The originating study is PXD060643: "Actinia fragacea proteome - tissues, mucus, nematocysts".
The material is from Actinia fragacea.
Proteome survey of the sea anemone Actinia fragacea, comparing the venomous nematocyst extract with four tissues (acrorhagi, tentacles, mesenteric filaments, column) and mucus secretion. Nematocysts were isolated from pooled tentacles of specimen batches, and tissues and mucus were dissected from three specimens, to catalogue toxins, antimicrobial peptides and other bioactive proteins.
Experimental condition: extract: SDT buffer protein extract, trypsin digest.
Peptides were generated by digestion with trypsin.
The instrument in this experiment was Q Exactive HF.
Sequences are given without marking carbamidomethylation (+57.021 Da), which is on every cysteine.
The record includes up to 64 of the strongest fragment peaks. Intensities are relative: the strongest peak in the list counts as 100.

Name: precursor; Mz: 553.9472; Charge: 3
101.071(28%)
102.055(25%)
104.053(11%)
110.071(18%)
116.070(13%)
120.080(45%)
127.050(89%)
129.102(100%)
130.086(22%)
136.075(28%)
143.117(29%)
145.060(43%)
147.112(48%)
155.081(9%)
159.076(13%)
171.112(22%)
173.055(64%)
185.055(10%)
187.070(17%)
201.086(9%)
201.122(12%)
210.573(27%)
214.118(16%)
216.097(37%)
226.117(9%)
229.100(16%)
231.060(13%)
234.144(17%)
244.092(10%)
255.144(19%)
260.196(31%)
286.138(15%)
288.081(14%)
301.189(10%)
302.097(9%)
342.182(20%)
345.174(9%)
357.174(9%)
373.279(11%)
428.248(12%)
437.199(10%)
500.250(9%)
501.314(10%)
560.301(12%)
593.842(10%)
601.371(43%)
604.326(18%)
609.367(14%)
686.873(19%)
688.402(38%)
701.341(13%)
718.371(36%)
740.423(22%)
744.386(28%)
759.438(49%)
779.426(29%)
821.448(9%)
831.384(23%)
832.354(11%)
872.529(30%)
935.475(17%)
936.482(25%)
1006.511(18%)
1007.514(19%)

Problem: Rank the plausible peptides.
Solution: {"GDDGEADKLASPMLLK": 0.99}

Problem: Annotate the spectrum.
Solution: 102.055 (imm E), 104.053 (imm M), 129.102 (y1-H2O), 130.086 (y1-NH3), 145.060 (a2), 147.112 (y1), 173.055 (b2), 260.196 (y2), 288.081 (b3), 301.189 (y5++), 302.097 (int. DGE), 342.182 (int. PML), 373.279 (y3), 428.248 (y8-NH3++), 593.842 (y11++), 601.371 (y5), 686.873 (y13++), 688.402 (y6), 744.386 (y14++), 759.438 (y7), 872.529 (y8)
Probable co-eluting peptide: VADFIDQGLK (2+, m/z 553.30): 171.112 (b2), 286.138 (b3), 560.301 (y5), 935.475 (y8), 1006.511 (y9)